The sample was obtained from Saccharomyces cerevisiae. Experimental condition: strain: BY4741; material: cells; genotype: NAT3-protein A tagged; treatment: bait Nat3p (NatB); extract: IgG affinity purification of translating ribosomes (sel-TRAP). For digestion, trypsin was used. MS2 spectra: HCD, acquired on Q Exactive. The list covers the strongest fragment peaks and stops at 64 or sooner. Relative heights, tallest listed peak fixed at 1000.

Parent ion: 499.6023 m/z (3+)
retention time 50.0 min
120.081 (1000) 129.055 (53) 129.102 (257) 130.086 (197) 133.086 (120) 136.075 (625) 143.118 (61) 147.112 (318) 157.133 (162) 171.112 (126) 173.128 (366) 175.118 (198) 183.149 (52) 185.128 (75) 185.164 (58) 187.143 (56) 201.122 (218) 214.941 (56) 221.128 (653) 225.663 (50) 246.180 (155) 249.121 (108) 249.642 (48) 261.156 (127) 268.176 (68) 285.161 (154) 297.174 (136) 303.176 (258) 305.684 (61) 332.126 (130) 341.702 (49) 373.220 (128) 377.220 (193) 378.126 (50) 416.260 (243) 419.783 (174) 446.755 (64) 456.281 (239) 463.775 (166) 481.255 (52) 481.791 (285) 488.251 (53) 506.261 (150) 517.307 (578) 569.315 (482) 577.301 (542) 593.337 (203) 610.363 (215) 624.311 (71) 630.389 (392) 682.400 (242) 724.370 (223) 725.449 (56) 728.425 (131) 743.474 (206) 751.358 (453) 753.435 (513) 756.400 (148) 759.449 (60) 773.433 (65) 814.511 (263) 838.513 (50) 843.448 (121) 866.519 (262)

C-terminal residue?
Lysine (K).

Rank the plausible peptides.
KRPLDYFAEMVK [confident, 99%]

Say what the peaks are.
y1 at 147.112, y2 at 246.180, y3 at 377.220, y4 at 506.261, y5 at 577.301, y6 at 724.370, b5 at 610.363, b5²⁺ at 305.684, b6 at 773.433, y1-H2O at 129.102, y1-NH3 at 130.086, y4-H2O at 488.251, b2-NH3 at 268.176, b5-NH3 at 593.337, b5-NH3²⁺ at 297.174, b6-NH3 at 756.400, int. AEM at 332.126, imm. F at 120.081, imm. Y at 136.075

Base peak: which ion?
You are looking at imm. F at m/z 120.081, which corresponds to the immonium ion of phenylalanine.

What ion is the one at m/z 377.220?
Peak m/z 377.220 -> y3: the last 3 residues (MVK), charge 1+.